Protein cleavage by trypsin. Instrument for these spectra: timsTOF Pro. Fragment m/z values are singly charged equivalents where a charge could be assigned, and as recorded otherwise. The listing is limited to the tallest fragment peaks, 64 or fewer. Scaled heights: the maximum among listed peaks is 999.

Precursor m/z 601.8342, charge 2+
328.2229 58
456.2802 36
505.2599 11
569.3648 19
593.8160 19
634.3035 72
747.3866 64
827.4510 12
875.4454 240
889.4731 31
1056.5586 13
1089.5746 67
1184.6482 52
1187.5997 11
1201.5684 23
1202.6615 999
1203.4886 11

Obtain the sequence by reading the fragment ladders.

Neutral precursor mass: 1201.654 Da, from m/z 601.8342 at charge 2+.

The y ladder begins at 19.018 (water plus a proton) and is read from the C-terminus:
y? 505.2599: +486.2421 = residues left unassigned
y? 634.3035: +129.0436 = E
y? 747.3866: +113.0831 = L/I
y? 875.4454: +128.0588 = Q
y? 1089.5746: +214.1292 = a gap that may be L/I + T (this step gives no order)
Subtract the last y ion from the whole peptide (MH+): 113.09 = L/I

b series, N-terminal end first, starting from the mass of a proton (1.007):
b? 328.2229: +327.2156 = residues left unassigned
b? 456.2802: +128.0573 = Q
b? 569.3648: +113.0846 = L/I
b? 827.4510: +258.0862 = perhaps E + E
b? 1056.5586: +229.1076 = a gap that may be Q + T (this step gives no order)
From the final b ion to the full peptide (MH+, water subtracted): 128.09 = K

Between the cleavages of b 827.4510 and y 505.2599, by the precursor mass: 129.04 = E

Together the steps give L[214.1292]QLEE[229.1076]K, with each open stretch written as its mass. L = Leu or Ile.

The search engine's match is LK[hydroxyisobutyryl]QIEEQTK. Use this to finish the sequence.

214.1292 = K[hydroxyisobutyryl] (calculated 214.132)
229.1076 = QT (calculated 229.106)
Calculated mass 1201.655 Da; observed 1201.654 Da.

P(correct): 0.90
Peak annotations:
* 505.26 = y4
* 634.30 = y5 +E
* 747.39 = y6 +I
* 875.45 = y7 +Q
* 1089.57 = y8 +K[hydroxyisobutyryl]
* 328.22 = b2 +LK[hydroxyisobutyryl]
* 456.28 = b3 +Q
* 569.36 = b4 +I
* 827.45 = b6 +EE
* 1056.56 = b8 +QT
* 1202.66 = parent